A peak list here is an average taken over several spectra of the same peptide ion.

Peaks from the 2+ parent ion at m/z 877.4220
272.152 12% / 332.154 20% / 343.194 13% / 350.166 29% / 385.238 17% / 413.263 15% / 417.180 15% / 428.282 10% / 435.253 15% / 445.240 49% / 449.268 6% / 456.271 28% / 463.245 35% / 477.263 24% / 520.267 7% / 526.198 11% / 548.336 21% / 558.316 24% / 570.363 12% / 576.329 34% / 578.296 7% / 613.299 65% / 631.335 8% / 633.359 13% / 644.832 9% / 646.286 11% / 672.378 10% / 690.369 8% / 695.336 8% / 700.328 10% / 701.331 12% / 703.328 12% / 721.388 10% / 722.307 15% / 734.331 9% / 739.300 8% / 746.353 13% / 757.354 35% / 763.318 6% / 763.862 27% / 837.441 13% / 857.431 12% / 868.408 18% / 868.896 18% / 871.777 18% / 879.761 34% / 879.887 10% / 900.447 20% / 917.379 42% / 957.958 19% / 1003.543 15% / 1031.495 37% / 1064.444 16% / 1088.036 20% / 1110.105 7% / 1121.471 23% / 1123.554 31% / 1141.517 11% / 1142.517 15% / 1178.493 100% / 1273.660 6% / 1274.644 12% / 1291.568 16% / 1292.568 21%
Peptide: VYSLIGGFC(+57.02)GSPVNFH (99%)
Formula: C81H116N20O22S
Calculated monoisotopic mass: 1752.8294 Da
Explained intensity: 58%
Bond coverage: 11 of 15
Order not shown by the fragments: V1-Y2, P12-V13, N14-H16
Ions assigned:
272.152 12% = ? / 332.154 20% = b3-H2O / 343.194 13% = ? / 350.166 29% = b3 / 385.238 17% = ? / 413.263 15% = ? / 417.180 15% = y3 / 428.282 10% = ? / 435.253 15% = a4 / 445.240 49% = b4-H2O / 449.268 6% = ? / 456.271 28% = ? / 463.245 35% = b4 / 477.263 24% = internal-YSLI / 520.267 7% = ? / 526.198 11% = ? / 548.336 21% = a5 / 558.316 24% = b5-H2O / 570.363 12% = ? / 576.329 34% = b5 / 578.296 7% = ? / 613.299 65% = y5 / 631.335 8% = ? / 633.359 13% = b6 / 644.832 9% = ? / 646.286 11% = y12 2+ / 672.378 10% = ? / 690.369 8% = b7 / 695.336 8% = ? / 700.328 10% = y6 / 701.331 12% = ? / 703.328 12% = ? / 721.388 10% = ? / 722.307 15% = ? / 734.331 9% = ? / 739.300 8% = ? / 746.353 13% = y14 2+ / 757.354 35% = y7 / 763.318 6% = ? / 763.862 27% = ? / 837.441 13% = b8 / 857.431 12% = ? / 868.408 18% = precursor-H2O 2+ / 868.896 18% = precursor-NH3 2+ / 871.777 18% = ? / 879.761 34% = ? / 879.887 10% = ? / 900.447 20% = ? / 917.379 42% = y8 / 957.958 19% = ? / 1003.543 15% = ? / 1031.495 37% = ? / 1064.444 16% = y9 / 1088.036 20% = ? / 1110.105 7% = ? / 1121.471 23% = y10 / 1123.554 31% = ? / 1141.517 11% = b11 / 1142.517 15% = b11 iso1 / 1178.493 100% = y11 / 1273.660 6% = ? / 1274.644 12% = ? / 1291.568 16% = y12 / 1292.568 21% = y12 iso1

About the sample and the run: The sample comes from Zea mays. Peptides were fragmented with CID.